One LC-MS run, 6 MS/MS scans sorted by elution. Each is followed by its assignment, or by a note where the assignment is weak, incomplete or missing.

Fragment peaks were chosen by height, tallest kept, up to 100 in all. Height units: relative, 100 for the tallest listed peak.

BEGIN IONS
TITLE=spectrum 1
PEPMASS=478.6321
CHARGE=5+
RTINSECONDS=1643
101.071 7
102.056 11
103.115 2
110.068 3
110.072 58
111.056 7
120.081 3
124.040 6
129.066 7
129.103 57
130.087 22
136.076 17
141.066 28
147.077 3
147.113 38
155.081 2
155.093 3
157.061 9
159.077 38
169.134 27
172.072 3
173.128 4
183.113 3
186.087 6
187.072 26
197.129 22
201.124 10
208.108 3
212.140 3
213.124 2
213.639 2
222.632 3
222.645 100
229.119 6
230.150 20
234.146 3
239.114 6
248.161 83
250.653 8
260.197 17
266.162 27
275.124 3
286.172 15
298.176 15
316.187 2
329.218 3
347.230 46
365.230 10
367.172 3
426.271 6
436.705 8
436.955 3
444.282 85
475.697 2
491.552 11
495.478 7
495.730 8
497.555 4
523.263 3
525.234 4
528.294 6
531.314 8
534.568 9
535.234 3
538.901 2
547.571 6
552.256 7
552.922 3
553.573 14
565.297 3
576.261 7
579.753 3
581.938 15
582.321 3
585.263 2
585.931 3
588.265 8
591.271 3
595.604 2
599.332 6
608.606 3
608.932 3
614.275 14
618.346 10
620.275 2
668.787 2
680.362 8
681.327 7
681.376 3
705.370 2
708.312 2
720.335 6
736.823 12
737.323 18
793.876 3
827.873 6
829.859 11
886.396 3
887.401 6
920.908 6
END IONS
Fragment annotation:
147.113,y1 +K
248.161,y2 +T
347.230,y3 +V
444.282,y4 +P
222.645,y4^2
531.314,y5 +S
618.346,y6 +S
266.162,b2 +HK
365.230,b3 +V
528.294,b4 +Y
599.332,b5 +A
668.787,b9^2
737.323,b10^2 +H
534.568,b11^3 +Q
829.859,b12^2 +G
553.573,b12^3
886.396,b13^2 +L
591.271,b13^3
620.275,b14^3 +S
129.103,y1-H2O
130.087,y1-NH3
230.150,y2-H2O
329.218,y3-H2O
426.271,y4-H2O
213.639,y4-H2O^2
887.401,y14-NH3^2
920.908,b14-H2O^2
169.134,internal PV-CO
173.128,internal VT-CO
183.113,internal VT-H2O
186.087,internal QG
197.129,internal PV
201.124,internal VT
229.119,internal EV
239.114,internal TH
298.176,internal PVT
367.172,internal THQ
101.071,imm(Q)
102.056,imm(E)
110.072,imm(H)
136.076,imm(Y)
Candidate: HKVYAC[+305.0682]EVTHQGLSSPVTK
Conf.: 35%
Other contenders: another sequence or form (confidence 65%)

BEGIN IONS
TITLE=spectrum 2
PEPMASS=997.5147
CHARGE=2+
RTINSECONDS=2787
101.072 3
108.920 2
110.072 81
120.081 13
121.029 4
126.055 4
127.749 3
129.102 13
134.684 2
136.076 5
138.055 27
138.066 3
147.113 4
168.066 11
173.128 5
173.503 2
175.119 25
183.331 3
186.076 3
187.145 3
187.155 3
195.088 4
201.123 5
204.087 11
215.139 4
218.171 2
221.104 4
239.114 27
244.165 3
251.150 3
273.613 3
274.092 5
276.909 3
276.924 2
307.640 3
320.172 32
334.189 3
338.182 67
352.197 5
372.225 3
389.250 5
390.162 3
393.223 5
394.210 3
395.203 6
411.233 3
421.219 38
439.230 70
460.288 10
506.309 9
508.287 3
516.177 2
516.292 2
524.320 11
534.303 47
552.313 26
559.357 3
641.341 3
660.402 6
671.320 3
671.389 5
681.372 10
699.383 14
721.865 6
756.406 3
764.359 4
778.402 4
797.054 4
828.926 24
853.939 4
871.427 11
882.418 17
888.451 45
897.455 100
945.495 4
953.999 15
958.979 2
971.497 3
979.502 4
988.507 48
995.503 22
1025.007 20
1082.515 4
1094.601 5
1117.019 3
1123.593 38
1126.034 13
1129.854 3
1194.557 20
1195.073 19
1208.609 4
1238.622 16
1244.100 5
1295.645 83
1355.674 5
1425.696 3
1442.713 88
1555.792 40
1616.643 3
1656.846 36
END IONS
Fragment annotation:
175.119,y1 +R
389.250,y3 +TL
460.288,y4 +A
559.357,y5 +V
660.402,y6 +T
882.418,y7 +C[+119.0041]
995.503,y8 +L
1123.593,y9 +K
1238.622,y10 +D
1295.645,y11 +G
1442.713,y12 +F
721.865,y12^2
1555.792,y13 +L
778.402,y13^2
1656.846,y14 +T
828.926,y14^2
897.455,y15^2 +H
953.999,y16^2 +L
201.123,b2 +SL
338.182,b3 +H
439.230,b4 +T
552.313,b5 +L
699.383,b6 +F
756.406,b7 +G
871.427,b8 +D
372.225,y3-NH3
1425.696,y12-NH3
888.451,y15-H2O^2
320.172,b3-H2O
421.219,b4-H2O
534.303,b5-H2O
681.372,b6-H2O
1094.601,b10-H2O
173.128,a2
411.233,a4
524.320,a5
671.389,a6
988.507,parent-H2O^2
187.145,internal TL-CO
215.139,internal TL
221.104,internal HT-H2O
239.114,internal HT
251.150,internal LH
334.189,internal LHT-H2O
352.197,internal LHT
110.072,imm(H)
120.081,imm(F)
Candidate: SLHTLFGDKLC[+119.0041]TVATLR
Conf.: 40%
Other contenders: another sequence or form (confidence 60%)

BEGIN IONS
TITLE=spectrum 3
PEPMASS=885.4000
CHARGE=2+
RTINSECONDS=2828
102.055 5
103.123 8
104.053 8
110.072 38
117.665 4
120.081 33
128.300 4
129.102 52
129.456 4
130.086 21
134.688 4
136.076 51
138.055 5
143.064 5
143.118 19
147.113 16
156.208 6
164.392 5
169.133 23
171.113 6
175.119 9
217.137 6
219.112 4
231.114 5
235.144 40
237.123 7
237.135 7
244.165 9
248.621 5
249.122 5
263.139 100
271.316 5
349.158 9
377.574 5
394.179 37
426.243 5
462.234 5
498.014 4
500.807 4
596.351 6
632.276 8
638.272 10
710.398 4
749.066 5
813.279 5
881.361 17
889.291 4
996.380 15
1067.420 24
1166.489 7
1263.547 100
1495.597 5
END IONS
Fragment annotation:
175.119,y1 +R
638.272,y4 +QC[+119.0041]I
881.361,y6 +QD
996.380,y7 +D
1067.420,y8 +A
1166.489,y9 +V
1263.547,y10 +P
632.276,y10^2
263.139,b2 +YV
394.179,b3 +M
235.144,a2
143.118,internal VA-CO
171.113,internal VA
104.053,imm(M)
136.076,imm(Y)
Candidate: YVMLPVADQDQC[+119.0041]IR
Conf.: 40%
Other contenders: another sequence or form (confidence 60%)

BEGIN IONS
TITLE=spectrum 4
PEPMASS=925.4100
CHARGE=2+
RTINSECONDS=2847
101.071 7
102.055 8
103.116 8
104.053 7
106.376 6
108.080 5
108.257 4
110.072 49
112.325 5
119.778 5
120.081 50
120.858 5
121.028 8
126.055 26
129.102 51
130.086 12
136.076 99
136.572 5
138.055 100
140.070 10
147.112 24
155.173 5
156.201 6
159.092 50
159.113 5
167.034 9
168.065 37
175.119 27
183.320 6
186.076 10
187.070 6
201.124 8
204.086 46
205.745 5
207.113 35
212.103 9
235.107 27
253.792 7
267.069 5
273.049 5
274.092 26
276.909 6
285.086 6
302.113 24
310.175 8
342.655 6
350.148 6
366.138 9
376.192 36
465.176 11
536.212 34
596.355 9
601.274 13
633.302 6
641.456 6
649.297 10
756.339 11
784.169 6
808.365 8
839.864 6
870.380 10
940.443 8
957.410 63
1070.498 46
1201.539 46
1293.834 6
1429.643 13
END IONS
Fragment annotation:
175.119,y1 +R
376.192,y3 +SN
756.339,y6 +HQN(deam)
870.380,y7 +N
957.410,y8 +S
1070.498,y9 +I
1201.539,y10 +M
601.274,y10^2
1429.643,y12 +DI
808.365,y13^2 +W
235.107,b2 +AY
536.212,b4 +WD
649.297,b5 +I
207.113,a2
201.124,internal IS
302.113,internal WD
350.148,internal YW
465.176,internal YWD
101.071,imm(Q)
104.053,imm(M)
110.072,imm(H)
136.076,imm(Y)
159.092,imm(W)
Candidate: AYWDIMISNHQN(deam)SNR
Conf.: 90%
Other contenders: AYWDIMISNHQ(deam)NSNR (confidence 5%)
Too few site-determining ions to place the modification firmly.
Precursor error: -8.6 ppm
Explained intensity: 52%
Cleavages seen: 10 of 14
Taxon: Homo sapiens

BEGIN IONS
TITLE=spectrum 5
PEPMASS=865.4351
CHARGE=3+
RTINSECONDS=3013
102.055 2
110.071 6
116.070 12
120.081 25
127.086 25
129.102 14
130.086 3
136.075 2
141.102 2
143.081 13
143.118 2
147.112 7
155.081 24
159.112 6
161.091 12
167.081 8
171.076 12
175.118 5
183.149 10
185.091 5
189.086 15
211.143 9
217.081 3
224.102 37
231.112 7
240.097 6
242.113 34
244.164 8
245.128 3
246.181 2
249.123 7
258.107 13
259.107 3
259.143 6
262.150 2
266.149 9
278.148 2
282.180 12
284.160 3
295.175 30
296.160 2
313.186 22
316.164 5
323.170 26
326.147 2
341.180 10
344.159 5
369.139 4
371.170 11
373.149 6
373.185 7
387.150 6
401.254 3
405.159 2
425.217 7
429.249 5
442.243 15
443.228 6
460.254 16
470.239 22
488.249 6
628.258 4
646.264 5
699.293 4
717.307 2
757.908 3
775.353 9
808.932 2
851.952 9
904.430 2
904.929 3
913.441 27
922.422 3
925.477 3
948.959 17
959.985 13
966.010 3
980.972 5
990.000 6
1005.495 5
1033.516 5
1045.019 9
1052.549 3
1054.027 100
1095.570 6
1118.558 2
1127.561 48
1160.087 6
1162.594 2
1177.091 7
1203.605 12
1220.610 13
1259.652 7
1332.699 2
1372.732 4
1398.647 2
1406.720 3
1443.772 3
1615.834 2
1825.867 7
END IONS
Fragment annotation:
147.112,y1 +K
246.181,y2 +V
1825.867,y18
913.441,y18^2
948.959,y19^2 +A
1005.495,y20^2 +L
1054.027,y21^2 +P
1127.561,y22^2 +F
1177.091,y23^2 +V
1220.610,y24^2 +S
155.081,b2 +GP
242.113,b3 +S
341.180,b4 +V
488.249,b5 +F
129.102,y1-H2O
130.086,y1-NH3
429.249,y9-H2O^2
904.430,y18-H2O^2
904.929,y18-NH3^2
1045.019,y21-H2O^2
1118.558,y22-H2O^2
224.102,b3-H2O
323.170,b4-H2O
470.239,b5-H2O
127.086,a2
313.186,a4
460.254,a5
143.081,internal AA
161.091,internal ST-CO
167.081,internal PS-H2O
171.076,internal ST-H2O
183.149,internal PL-CO
185.091,internal PS
189.086,internal ST
211.143,internal PL
217.081,internal SE
245.128,internal FP
266.149,internal PSV-H2O
282.180,internal PLA
284.160,internal PSV
405.159,internal STSE
102.055,imm(E)
120.081,imm(F)
Candidate: GPSVFPLAP[+15.9949]CSRSTSESTAALGCLVK
Conf.: 30%
Other contenders: another sequence or form (confidence 70%)

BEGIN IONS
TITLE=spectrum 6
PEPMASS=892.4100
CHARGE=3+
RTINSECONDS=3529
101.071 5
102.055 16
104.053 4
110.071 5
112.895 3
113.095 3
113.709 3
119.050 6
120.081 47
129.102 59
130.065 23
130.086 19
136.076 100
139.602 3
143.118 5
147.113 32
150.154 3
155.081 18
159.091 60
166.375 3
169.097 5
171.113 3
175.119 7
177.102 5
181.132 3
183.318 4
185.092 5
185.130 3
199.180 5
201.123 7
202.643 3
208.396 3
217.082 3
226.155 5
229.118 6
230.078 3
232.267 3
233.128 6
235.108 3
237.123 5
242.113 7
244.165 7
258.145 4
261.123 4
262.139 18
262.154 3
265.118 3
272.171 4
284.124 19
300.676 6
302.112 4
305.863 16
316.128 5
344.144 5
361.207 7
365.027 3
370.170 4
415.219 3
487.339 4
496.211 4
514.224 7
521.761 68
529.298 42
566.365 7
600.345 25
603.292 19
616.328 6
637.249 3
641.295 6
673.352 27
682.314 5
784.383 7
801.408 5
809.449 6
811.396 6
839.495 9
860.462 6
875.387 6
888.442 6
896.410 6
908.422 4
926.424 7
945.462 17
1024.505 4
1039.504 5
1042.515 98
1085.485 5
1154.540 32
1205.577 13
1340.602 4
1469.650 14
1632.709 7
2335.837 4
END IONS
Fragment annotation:
147.113,y1 +K
262.139,y2 +D
361.207,y3 +V
529.298,y5 +PA
616.328,y6 +S
673.352,y7 +G
801.408,y8 +Q
888.442,y9 +S
945.462,y10 +G
1042.515,y11 +P
521.761,y11^2
1205.577,y12 +Y
603.292,y12^2
641.295,b5
811.396,b7 +GL
926.424,b8 +D
1039.504,b9 +L
1154.540,b10 +D
1340.602,b11 +W
1469.650,b12 +E
1632.709,b13 +Y
129.102,y1-H2O
130.086,y1-NH3
415.219,y4-NH3
784.383,y8-NH3
1024.505,y11-H2O
143.118,internal GL-CO
155.081,internal PG
169.097,internal PA
171.113,internal GL
185.092,internal SP
201.123,internal LD-CO
229.118,internal LD
233.128,internal YP-CO
235.108,internal SF
242.113,internal PGS
261.123,internal YP
302.112,internal DW
316.128,internal WE
344.144,internal DLD
370.170,internal PGSQ
514.224,internal PGSQGS
101.071,imm(Q)
102.055,imm(E)
120.081,imm(F)
136.076,imm(Y)
159.091,imm(W)
Candidate: KYSFDGLDLDWEYPGSQGSPAVDK at M+1
Conf.: 99%
Explained intensity: 76%
Cleavages seen: 17 of 23
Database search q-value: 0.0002
Taxon: Homo sapiens

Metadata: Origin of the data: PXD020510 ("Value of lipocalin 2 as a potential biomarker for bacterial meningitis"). Source organism: Homo sapiens. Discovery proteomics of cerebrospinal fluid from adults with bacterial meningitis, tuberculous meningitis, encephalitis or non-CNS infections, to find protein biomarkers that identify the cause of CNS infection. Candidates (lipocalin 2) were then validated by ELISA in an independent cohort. The sample: material: cerebrospinal fluid. The enzyme used for digestion was trypsin. MS used: Q Exactive HF.